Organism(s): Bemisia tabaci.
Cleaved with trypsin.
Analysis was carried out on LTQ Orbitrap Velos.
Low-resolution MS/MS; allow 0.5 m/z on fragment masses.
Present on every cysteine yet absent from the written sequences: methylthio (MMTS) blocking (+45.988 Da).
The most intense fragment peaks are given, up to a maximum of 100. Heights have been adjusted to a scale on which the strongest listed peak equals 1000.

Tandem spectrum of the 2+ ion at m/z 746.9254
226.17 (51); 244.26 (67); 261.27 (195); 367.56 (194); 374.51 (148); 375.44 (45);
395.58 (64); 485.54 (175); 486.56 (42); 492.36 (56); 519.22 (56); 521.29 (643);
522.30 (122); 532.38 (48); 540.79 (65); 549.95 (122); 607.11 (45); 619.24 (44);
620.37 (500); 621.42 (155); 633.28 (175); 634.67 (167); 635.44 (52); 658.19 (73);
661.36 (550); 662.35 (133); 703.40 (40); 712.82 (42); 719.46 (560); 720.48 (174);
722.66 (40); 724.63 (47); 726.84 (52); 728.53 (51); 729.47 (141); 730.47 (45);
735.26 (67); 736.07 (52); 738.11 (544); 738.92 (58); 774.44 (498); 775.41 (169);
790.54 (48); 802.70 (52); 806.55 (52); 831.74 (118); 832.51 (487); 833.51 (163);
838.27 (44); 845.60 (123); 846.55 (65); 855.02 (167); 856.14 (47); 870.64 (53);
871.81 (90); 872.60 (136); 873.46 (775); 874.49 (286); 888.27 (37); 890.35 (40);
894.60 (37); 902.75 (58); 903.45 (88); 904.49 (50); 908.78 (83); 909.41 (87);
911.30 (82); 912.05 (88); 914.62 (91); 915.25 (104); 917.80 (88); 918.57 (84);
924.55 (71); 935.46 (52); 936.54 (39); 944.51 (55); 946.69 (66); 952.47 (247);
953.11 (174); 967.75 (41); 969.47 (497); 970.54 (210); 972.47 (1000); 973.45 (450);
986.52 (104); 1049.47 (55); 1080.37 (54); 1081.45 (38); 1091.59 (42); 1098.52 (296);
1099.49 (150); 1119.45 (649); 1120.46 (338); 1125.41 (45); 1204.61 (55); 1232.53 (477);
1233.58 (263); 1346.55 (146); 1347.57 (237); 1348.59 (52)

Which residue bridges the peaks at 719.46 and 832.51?
The match is leucine or isoleucine (L/I): gap 113.05, residue mass 113.08.

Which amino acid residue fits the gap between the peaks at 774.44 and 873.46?
Delta = 99.02; match: valine (V) (residue mass 99.07).

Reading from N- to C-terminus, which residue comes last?
Lysine, written K.

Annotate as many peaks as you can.
261.27 → y2
485.54 → y8++
521.29 → y4
522.30 → y4 M+1
549.95 → y9++
620.37 → y5
621.42 → y5 M+1
633.28 → a6
661.36 → b6
662.35 → b6 M+1
719.46 → y6
720.48 → y6 M+1
738.11 → precursor-H2O++
774.44 → b7
775.41 → b7 M+1
832.51 → y7
833.51 → y7 M+1
873.46 → b8
874.49 → b8 M+1
944.51 → a9
969.47 → y8
970.54 → y8 M+1
972.47 → b9
973.45 → b9 M+1
1091.59 → a10
1098.52 → y9
1099.49 → y9 M+1

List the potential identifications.
(-17.03)-QIGIEHLVVFINK
Conf.: fairly high, 90%

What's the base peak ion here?
m/z 972.47 is labelled b9, which refers to the first 9 residues (QIGIEHLVV), charge 1+.

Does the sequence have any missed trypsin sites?
Missed cleavages: none.

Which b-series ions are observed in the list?
b6, b7, b8 and b9.